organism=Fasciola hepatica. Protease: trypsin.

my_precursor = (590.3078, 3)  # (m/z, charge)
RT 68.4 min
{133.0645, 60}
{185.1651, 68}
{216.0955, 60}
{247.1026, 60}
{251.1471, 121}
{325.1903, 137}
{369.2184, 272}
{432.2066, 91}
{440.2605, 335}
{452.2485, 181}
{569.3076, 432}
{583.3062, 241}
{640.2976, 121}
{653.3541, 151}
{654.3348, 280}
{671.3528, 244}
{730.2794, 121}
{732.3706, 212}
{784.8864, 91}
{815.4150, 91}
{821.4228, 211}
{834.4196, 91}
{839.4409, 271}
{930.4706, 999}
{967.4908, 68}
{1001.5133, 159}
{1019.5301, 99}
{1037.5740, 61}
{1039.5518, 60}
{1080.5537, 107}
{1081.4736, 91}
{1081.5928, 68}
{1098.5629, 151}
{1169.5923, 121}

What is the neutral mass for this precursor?
(m/z − 1.00728) × 3 = 1767.902 Da.

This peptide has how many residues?
It contains 16 residues.

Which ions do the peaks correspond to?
{"369.2184": "y3", "440.2605": "y4", "569.3076": "y5", "732.3706": "y6", "930.4706": "y8", "1001.5133": "y9", "1098.5629": "y10", "1169.5923": "y11", "671.3528": "b6", "839.4409": "b8", "815.4150": "y7-18", "1080.5537": "y10-18", "452.2485": "b4-17", "653.3541": "b6-18", "654.3348": "b6-17", "821.4228": "b8-18", "1019.5301": "b10-18"}

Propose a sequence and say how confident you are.
QQIVMAPAPTYEAPPR (prob. 99%)

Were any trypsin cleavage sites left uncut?
None.